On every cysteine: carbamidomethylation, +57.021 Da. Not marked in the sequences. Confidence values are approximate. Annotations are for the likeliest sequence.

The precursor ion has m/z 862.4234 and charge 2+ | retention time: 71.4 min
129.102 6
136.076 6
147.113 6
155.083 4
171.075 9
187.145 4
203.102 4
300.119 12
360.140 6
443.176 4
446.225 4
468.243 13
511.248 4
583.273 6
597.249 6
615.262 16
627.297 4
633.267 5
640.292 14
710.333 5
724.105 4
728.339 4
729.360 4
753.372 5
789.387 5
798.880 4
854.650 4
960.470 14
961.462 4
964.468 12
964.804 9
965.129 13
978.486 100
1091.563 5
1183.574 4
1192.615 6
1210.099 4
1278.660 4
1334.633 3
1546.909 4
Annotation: y1+ +K 147.113, y4+ +GTY 468.243, y5+ +N[+0.9840] 583.273, y6+ +G 640.292, y7+ +L 753.372, y10+ +PGA 978.486, y11+ +I 1091.563, y12+ +T 1192.615, b6+ 633.267, y1-H2O+ 129.102, y10-H2O+ 960.470, y10-NH3+ 961.462, b2-H2O+ 155.083, b6-H2O+ 615.262, b7-H2O+ 728.339, int. TT 203.102, int. TEE 360.140, int. PGALGN[+0.9840] 511.248, Y immonium 136.076
Proposed peptide: ATTEETIPGALGN[+0.9840]GTYK
Certainty: 0.99
Other possibilities: n/a
Mods: deamidation on N13; Molecular formula: C74H118N18O29; Theoretical neutral mass: 1722.8312 Da; Mass error: +0.6 ppm; Share of listed intensity explained: 65%; Bonds covered: 8 of 16; From protein: Hepatic sodium/bile acid cotransporter (SLC10A1, Q14973); Position in protein: 324-340; Measured neutral mass: 1722.832 Da; Residues whose order the peaks leave open: A1-E5, P8-A10, G14-Y16

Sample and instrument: Taxonomy: Homo sapiens. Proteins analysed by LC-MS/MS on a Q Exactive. Experimental condition: method: Q Exactive, LC-MS/MS. Fragmentation: HCD.